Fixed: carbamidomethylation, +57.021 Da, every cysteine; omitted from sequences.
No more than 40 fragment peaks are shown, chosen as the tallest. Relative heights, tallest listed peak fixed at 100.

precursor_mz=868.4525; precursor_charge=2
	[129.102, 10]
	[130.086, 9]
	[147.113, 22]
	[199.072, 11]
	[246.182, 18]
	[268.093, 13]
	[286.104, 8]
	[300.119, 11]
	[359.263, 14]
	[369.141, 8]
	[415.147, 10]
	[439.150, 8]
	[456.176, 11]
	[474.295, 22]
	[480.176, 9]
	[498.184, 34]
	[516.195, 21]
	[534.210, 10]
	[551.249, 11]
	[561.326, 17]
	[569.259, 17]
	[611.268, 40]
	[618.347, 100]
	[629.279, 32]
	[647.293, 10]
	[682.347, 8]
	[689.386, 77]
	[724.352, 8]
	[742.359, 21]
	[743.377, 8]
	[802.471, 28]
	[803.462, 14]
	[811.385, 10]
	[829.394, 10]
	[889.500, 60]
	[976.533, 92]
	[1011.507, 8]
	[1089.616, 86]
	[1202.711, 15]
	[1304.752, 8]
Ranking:
1. [Acetyl]-SSSETILSSLAGSDIVK (prob. 99%)
Formula: C73H126N18O30 | Precursor mass error: +1.0 ppm | Intensity explained: 76% | Backbone bonds with an ion: 12 of 16 | Taxon: Homo sapiens | Neutral mass: 1734.890 Da
Peak assignments: y1-H2O+ = 129.102 | y1-NH3+ = 130.086 | y1+ = 147.113 | b2-H2O+ = 199.072 | y2+ = 246.182 | b3-H2O+ = 286.104 | y3+ = 359.263 | b4-H2O+ = 415.147 | y4+ = 474.295 | b5-H2O+ = 516.195 | b5+ = 534.210 | y5+ = 561.326 | y6+ = 618.347 | b6-H2O+ = 629.279 | b6+ = 647.293 | y7+ = 689.386 | b7-H2O+ = 742.359 | y8+ = 802.471 | b8-H2O+ = 829.394 | y9+ = 889.500 | y10+ = 976.533 | y11+ = 1089.616 | y12+ = 1202.711

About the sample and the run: The sample derives from Homo sapiens. Proteins were proteolysed with trypsin. Fragmented by HCD.